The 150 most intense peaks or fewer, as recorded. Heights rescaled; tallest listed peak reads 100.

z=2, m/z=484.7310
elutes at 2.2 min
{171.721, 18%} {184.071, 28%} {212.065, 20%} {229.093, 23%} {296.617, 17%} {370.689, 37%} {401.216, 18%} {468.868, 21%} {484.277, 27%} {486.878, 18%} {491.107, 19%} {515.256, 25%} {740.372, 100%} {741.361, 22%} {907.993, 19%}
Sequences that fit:
1. NNPQNPER - 75%
Precursor neutral mass: 967.447 Da
Annotation: y6 740.372, y6^2+ 370.689, y4 515.256, b2 229.093, b2-NH3 212.065, y3 401.216

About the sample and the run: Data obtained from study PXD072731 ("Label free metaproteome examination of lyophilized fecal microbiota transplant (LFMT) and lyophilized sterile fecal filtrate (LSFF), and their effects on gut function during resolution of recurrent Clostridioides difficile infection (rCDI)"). Material from Homo sapiens was analysed. The digestion used trypsin. Measured on Orbitrap Exploris 480 (HCD).